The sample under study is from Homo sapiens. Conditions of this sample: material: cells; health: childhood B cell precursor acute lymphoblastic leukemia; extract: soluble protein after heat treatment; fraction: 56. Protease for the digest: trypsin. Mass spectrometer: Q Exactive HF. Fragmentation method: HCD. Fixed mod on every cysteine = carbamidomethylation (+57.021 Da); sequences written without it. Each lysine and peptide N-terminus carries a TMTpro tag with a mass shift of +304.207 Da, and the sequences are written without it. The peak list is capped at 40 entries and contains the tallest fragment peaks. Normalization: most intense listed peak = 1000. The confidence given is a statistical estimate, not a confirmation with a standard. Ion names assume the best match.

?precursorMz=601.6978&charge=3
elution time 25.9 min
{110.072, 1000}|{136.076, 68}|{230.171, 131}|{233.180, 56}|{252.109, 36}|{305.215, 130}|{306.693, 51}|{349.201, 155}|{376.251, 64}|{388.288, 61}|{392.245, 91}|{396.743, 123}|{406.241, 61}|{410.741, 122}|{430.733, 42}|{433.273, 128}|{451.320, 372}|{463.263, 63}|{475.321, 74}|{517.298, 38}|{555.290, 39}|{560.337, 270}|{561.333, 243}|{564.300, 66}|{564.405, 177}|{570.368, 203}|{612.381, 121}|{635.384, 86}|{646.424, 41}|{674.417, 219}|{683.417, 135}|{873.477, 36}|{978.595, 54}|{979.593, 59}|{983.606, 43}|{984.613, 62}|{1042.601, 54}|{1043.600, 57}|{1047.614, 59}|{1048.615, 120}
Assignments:
ion	m/z
immonium H	110.072
internal HN	252.109
cleaved tag	305.215
b(4)++	406.241
b(1)	433.273
y(1)	451.320
b(5)++	463.263
b(7)-NH3++	555.290
b(2)	561.333
y(2)	564.405
a(3)	646.424
b(3)	674.417
Top hit: QQLHNSNIIK, 0.99
Mods: only the fixed ones
Theoretical neutral mass: 1802.0660 Da
Intensity explained: 50%
Backbone bonds with an ion: 7 of 9
Species: Homo sapiens
Measured neutral mass: 1802.072 Da
Order not fixed by the main ion series: S6-I8